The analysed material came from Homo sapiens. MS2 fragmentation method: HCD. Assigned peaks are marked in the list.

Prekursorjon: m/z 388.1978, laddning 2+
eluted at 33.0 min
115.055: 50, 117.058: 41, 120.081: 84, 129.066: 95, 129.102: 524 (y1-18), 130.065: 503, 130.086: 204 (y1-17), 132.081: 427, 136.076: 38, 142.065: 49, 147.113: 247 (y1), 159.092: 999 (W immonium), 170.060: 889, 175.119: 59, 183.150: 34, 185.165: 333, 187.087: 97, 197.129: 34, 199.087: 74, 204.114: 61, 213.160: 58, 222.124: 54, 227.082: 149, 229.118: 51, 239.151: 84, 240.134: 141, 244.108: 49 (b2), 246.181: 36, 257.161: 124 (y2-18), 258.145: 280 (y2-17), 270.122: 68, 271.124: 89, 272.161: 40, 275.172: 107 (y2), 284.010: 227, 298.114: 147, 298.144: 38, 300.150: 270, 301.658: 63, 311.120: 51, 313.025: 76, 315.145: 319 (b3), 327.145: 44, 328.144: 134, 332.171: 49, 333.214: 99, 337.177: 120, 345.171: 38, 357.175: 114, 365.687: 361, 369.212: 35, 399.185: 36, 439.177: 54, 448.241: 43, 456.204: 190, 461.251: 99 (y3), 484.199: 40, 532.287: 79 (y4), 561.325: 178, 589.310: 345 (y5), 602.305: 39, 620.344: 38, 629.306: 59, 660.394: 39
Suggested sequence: WGAWQK
How sure: 99%
Also possible: none
PTMs: none
Share of listed intensity explained: 35%
Backbone bonds with an ion: 5 of 5
Protein: Alpha-enolase (ENO1, P06733)
Position in protein: 301-306
Protein's organism: Homo sapiens
Order not shown by the fragments: none